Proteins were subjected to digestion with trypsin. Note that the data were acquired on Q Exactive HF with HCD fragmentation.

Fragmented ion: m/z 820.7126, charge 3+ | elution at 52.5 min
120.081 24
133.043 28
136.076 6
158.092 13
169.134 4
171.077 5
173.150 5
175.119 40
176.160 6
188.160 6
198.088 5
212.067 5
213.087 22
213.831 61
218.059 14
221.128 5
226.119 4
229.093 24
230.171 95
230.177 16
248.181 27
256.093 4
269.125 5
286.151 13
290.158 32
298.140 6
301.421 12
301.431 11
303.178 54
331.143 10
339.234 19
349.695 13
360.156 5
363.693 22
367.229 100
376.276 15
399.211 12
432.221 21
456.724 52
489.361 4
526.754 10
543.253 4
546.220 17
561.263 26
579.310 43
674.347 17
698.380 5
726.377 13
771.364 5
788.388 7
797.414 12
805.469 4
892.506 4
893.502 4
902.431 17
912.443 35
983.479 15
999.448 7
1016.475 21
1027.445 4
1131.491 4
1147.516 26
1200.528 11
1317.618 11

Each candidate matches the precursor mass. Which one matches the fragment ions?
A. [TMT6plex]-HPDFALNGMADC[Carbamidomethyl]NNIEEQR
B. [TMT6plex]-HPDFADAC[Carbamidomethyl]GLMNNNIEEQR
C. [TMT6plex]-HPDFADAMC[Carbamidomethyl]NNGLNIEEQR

Select B ([TMT6plex]-HPDFADAC[Carbamidomethyl]GLMNNNIEEQR). The number of matched b and y ions is 14 for A, 21 for B and 16 for C.

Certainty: 99%
Fragment annotation:
120.081,immonium F
133.043,immonium C(cam)
158.092,y1-NH3+
175.119,y1+
213.087,int PD
218.059,int C[Carbamidomethyl]G
229.093,int NN
230.171,intact tag
286.151,y2-NH3+
290.158,b3++
303.178,y2+
331.143,int C[Carbamidomethyl]GL
339.234,a1+
360.156,int PDF
363.693,b4++
367.229,b1+
399.211,b5++
432.221,y3+
456.724,b6++
543.253,y4-H2O+
546.220,int PDFAD
561.263,y4+
579.310,b3+
674.347,y5+
698.380,a4+
726.377,b4+
771.364,y6-NH3+
788.388,y6+
797.414,b5+
902.431,y7+
912.443,b6+
983.479,b7+
999.448,y8-NH3+
1016.475,y8+
1147.516,y9+
1200.528,b9+
1317.618,y11+